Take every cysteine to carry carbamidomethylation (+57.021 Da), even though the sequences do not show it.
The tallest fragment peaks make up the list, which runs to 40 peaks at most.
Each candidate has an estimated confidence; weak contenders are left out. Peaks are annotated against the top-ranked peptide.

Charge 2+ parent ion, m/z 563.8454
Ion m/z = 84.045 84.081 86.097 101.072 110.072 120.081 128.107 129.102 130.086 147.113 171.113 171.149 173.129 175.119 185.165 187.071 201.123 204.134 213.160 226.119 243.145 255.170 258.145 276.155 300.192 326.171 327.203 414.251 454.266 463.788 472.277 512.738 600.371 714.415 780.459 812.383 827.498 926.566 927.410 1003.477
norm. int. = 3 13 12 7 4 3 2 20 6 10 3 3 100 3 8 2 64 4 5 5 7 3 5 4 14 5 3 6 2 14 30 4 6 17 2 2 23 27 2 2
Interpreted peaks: 147.113 [y1], 276.155 [y2], 472.277 [y4], 600.371 [y5], 714.415 [y6], 827.498 [y7], 414.251 [y7²⁺], 926.566 [y8], 463.788 [y8²⁺], 201.123 [b2], 300.192 [b3], 129.102 [y1-H2O], 130.086 [y1-NH3], 258.145 [y2-H2O], 454.266 [y4-H2O], 173.129 [a2], 185.165 [int. VL-CO], 213.160 [int. VL], 243.145 [int. NK], 326.171 [int. PVE], 327.203 [int. VLN], 84.045 [imm E-H2O], 84.081 [imm K-NH3], 86.097 [imm L/I]
Likeliest peptide: TVVLNKPVEK
Est. probability: 0.99
Chemical formula: C51H91N13O15 | Intensity explained: 89% | Cleavages seen: 7 of 9 | Taxon: Myxococcus xanthus | Measured neutral mass: 1125.676 Da

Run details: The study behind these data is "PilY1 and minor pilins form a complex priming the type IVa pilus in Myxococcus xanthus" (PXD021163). Sample origin: Myxococcus xanthus DK 1622. Conditions of this sample: strain: DK1622 derivative. The digest was prepared with trypsin. These spectra were measured on Q Exactive.